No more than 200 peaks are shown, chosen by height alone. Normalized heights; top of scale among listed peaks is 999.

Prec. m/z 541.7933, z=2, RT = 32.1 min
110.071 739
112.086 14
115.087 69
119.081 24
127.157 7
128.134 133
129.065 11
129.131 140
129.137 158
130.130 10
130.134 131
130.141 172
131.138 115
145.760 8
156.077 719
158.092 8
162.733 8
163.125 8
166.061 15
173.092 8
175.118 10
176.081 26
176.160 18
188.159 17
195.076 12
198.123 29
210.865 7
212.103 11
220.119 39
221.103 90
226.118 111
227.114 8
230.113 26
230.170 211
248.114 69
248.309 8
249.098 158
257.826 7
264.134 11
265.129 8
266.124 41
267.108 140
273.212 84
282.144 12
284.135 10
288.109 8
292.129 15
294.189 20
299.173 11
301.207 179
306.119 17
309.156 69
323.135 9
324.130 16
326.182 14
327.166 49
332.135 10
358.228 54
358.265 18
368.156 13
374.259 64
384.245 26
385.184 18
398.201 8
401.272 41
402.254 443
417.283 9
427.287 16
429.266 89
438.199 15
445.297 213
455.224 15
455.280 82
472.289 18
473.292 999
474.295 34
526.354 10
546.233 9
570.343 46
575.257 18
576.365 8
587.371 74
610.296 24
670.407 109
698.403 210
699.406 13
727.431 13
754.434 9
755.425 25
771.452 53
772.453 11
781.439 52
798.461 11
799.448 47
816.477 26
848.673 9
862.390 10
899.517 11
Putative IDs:
1. [TMT6plex]-ATAPQTQH (prob. 99%)
Modifications: a TMT 6/10/11-plex tag on the N-terminus
Formula: C43[13C]4H76N13[15N]O15
Calculated mass: 1081.5719 Da
Error: +0.1 ppm
Species: Homo sapiens
Precursor neutral mass: 1081.572 Da
Peptide ends: one end was not made by the enzyme
Order not shown by the fragments: none
Fragment matches:
y1 156.077
y2 284.135
y3 385.184
y5 610.296
b1 301.207
b2 402.254
b3 473.292
b4 570.343
b5 698.403
b6 799.448
y2-H2O 266.124
y2-NH3 267.108
y3-NH3 368.156
b2-H2O 384.245
b3-H2O 455.280
b6-H2O 781.439
a1 273.212
a2 374.259
a3 445.297
a5 670.407
a6 771.452
internal TA 173.092
internal PQ-CO 198.123
internal QT-H2O 212.103
internal PQ 226.118
internal QT 230.113
internal PQT-H2O 309.156
internal PQT 327.166
internal TAPQ 398.201
internal PQTQ 455.224
immonium H 110.071
whole tag 230.170
tag reporter 128.134
tag reporter 129.131
tag reporter 129.137
tag reporter 130.130
tag reporter 130.134
tag reporter 130.141
tag reporter 131.138
b3 13C 474.295
b5 13C 699.406
a6 13C 772.453

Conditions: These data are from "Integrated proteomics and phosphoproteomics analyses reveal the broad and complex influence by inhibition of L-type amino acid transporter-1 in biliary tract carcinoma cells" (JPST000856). Species: Homo sapiens. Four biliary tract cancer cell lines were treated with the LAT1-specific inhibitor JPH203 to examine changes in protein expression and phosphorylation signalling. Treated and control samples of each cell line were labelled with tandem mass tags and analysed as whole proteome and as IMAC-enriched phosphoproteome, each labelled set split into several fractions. Experimental condition: strain: KKU-213; material: biliary tract cancer cells; extract: whole proteome. For digestion, trypsin was used. Mass spectrometer: Q Exactive.